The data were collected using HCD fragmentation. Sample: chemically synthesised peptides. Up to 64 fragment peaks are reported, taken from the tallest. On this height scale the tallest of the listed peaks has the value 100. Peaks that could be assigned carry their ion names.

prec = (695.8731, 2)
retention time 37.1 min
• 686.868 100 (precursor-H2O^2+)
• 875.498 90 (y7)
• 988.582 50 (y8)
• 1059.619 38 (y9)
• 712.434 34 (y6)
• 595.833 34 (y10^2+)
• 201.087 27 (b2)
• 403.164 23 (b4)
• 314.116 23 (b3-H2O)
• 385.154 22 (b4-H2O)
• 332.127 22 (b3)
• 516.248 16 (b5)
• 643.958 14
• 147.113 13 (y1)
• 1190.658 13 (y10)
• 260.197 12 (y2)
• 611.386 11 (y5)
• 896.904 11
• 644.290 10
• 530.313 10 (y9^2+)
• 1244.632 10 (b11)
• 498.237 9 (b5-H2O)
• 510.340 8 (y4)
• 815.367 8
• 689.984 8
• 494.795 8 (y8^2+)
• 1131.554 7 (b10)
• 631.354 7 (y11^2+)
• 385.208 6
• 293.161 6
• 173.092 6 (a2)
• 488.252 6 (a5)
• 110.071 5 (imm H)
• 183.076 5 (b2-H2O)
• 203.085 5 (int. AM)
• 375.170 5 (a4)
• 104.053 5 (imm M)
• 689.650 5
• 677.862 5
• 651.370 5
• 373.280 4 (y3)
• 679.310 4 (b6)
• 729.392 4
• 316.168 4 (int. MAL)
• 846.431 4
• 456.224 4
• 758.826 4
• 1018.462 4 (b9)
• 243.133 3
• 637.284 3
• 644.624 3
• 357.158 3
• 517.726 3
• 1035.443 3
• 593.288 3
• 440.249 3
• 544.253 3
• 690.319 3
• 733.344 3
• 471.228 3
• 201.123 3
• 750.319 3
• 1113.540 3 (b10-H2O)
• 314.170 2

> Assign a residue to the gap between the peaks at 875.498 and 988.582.
The two peaks differ by 113.084; this matches leucine or isoleucine (L/I), residue mass 113.084.

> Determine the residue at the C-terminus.
K, that is, lysine.

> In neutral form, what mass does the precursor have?
1389.732 Da, from (m/z − 1.00728) × 2.

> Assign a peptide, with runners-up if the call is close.
EAMALYTTHILK
P(correct): 99%